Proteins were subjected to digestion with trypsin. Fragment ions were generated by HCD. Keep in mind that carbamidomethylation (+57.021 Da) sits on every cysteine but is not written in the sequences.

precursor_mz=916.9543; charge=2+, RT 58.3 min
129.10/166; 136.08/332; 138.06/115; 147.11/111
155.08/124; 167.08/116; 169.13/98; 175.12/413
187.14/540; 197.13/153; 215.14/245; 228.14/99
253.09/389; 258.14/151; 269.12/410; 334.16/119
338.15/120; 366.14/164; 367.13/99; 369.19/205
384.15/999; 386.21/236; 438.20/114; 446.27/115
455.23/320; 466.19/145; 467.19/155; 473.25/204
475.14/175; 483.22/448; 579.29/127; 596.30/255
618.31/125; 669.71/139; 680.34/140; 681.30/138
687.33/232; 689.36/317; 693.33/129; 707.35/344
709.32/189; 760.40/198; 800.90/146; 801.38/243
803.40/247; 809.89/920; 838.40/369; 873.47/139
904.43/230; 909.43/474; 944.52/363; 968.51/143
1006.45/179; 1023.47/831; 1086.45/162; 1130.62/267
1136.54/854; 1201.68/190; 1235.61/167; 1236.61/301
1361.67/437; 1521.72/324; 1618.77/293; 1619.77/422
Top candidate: TLPGNDVINAMSFSPNR
Estimated probability: 99%
Mods: none | Molecular formula: C78H125N23O26S | Monoisotopic mass: 1831.8887 Da | Precursor mass error: +2.9 ppm | Backbone bonds with an ion: 11 of 16 | Neutral mass: 1831.894 Da
Peak annotations: internal PG (155.08) | y1 (175.12) | a2 (187.14) | b2-H2O (197.13) | b2 (215.14) | internal IN (228.14) | internal PGN (269.12) | y3-NH3 (369.19) | internal PGND (384.15) | y3 (386.21) | y4 (473.25) | internal PGNDV (483.22) | internal PGNDVI (596.30) | y11++ (618.31) | b7-NH3 (680.34) | y6 (707.35) | y15-H2O++ (800.90) | y15-NH3++ (801.38) | y15++ (809.89) | y7 (838.40) | y8 (909.43) | y9-NH3 (1006.45) | y9 (1023.47) | y10 (1136.54) | y11 (1235.61) | y14 (1521.72) | y15 (1618.77) | y15 iso1 (1619.77)